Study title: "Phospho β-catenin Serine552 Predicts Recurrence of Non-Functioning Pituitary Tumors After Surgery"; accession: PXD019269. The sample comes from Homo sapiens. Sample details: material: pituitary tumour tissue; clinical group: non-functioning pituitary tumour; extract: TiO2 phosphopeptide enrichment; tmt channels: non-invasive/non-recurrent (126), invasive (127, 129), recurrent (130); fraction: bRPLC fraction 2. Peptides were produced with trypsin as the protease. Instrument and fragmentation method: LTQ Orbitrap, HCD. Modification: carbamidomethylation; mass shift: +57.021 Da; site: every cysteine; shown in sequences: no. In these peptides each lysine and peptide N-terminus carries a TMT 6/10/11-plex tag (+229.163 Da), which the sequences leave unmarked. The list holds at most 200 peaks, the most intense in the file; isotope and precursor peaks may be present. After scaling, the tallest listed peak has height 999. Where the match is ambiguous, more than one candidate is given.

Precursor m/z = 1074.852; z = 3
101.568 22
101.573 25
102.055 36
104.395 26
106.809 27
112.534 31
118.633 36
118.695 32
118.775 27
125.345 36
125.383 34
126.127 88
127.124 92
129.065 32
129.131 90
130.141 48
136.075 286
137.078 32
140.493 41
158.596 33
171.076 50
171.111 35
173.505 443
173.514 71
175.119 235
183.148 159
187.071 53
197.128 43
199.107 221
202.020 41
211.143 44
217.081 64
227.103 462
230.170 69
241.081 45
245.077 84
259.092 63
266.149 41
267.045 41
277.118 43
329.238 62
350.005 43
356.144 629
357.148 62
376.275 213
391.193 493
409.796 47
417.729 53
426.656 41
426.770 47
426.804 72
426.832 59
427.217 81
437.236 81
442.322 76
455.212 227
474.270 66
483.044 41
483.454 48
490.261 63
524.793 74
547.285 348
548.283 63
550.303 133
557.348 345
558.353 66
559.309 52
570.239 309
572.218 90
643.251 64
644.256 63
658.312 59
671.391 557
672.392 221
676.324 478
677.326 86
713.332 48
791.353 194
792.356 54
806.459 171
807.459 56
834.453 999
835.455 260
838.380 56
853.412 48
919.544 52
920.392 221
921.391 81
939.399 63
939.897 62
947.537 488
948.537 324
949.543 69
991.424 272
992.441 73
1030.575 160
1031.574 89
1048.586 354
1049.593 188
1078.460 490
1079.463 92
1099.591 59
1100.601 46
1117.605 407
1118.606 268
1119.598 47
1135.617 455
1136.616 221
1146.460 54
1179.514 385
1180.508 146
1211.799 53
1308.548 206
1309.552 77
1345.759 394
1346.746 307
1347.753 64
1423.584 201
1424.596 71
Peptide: VLDNYLTSPLPEEVDETSAEDEGVSQ(deam)R, probability 98%
Molecular formula: C134[13C]4H217N32[15N]O55
Monoisotopic mass: 3221.5302 Da
Explained intensity: 81%
Species: Homo sapiens
Measured neutral mass: 3221.534 Da
Residues whose order the peaks leave open: P9-L10, P11-V14, S25-Q26
Fragment matches: 175.12 y(1), 391.19 y(3), 490.26 y(4), 547.29 y(5), 676.32 y(6), 791.35 y(7), 920.39 y(8), 991.42 y(9), 1078.46 y(10), 1179.51 y(11), 1308.55 y(12), 1423.58 y(13), 939.40 y(17)++, 329.24 b(1), 442.32 b(2), 557.35 b(3), 671.39 b(4), 834.45 b(5), 947.54 b(6), 1048.59 b(7), 1135.62 b(8), 1345.76 b(10), 658.31 y(6)-H2O, 1030.58 b(7)-H2O, 1117.61 b(8)-H2O, 806.46 a(5), 919.54 a(6), 183.15 internal-PL-CO, 187.07 internal-EG, 199.11 internal-PE-CO, 211.14 internal-PL, 217.08 internal-SQ(deam), 227.10 internal-PE, 241.08 internal-EE-H2O, 245.08 internal-DE, 259.09 internal-EE, 356.14 internal-PEE, 437.24 internal-PLPE, 455.21 internal-PEEV, 570.24 internal-PEEVD, 102.06 immonium E, 136.08 immonium Y, 230.17 intact tag, 126.13 reporter, 127.12 reporter, 129.13 reporter, 130.14 reporter, 137.08 immonium Y iso1, 357.15 internal-PEE iso1, 548.28 y(5) iso1, 558.35 b(3) iso1, 672.39 b(4) iso1, 677.33 y(6) iso1, 792.36 y(7) iso1, 807.46 a(5) iso1, 835.46 b(5) iso1, 921.39 y(8) iso1, 939.90 y(17)++ iso1, 948.54 b(6) iso1, 949.54 b(6) iso2, 1031.57 b(7)-H2O iso1, 1049.59 b(7) iso1, 1079.46 y(10) iso1, 1118.61 b(8)-H2O iso1, 1136.62 b(8) iso1, 1180.51 y(11) iso1, 1309.55 y(12) iso1, 1424.60 y(13) iso1